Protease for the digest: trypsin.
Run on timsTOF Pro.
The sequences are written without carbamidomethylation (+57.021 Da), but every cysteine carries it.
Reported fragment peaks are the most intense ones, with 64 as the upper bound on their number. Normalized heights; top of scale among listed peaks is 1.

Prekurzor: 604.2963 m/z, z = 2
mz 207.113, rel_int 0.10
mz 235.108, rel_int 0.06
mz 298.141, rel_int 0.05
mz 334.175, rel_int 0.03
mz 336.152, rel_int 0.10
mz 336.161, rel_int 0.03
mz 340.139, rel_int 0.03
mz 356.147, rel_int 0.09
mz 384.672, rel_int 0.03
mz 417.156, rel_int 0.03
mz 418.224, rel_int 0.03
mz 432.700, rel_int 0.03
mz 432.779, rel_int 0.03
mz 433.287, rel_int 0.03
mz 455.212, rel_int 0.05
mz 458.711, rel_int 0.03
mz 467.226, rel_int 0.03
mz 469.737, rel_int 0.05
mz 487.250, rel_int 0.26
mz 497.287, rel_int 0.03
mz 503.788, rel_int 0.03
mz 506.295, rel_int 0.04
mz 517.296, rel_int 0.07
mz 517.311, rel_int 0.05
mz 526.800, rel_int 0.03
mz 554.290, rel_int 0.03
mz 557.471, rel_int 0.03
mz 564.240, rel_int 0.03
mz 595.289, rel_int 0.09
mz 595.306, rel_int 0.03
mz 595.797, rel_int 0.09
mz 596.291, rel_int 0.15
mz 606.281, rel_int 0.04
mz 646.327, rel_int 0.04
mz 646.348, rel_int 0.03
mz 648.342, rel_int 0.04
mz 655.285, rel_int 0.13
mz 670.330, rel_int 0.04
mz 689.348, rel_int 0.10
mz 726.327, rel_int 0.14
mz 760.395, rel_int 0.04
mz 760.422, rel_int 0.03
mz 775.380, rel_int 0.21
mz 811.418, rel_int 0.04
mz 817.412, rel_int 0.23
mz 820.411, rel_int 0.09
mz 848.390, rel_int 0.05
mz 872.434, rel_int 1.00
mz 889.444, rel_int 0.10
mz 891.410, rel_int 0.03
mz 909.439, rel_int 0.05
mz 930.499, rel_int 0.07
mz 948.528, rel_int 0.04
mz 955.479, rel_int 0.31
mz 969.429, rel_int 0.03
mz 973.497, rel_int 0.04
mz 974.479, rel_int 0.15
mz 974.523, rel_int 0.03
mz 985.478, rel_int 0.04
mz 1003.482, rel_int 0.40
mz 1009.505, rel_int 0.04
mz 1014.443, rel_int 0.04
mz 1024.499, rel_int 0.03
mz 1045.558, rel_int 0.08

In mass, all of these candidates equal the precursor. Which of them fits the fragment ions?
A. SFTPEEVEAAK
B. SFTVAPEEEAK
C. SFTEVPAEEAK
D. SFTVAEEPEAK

A (SFTPEEVEAAK). A count of matched b and y ions gives 9 for A, 5 for B, 5 for C and 5 for D.

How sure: very strong, 99%
Ion assignments:
m/z 207.113: a2
m/z 235.108: b2
m/z 336.152: b3
m/z 356.147: internal PEE
m/z 418.224: y4
m/z 455.212: internal PEEV
m/z 487.250: y9 2+
m/z 517.296: y5
m/z 595.289: precursor-H2O 2+
m/z 646.348: y6
m/z 775.380: y7
m/z 872.434: y8
m/z 955.479: y9-H2O
m/z 973.497: y9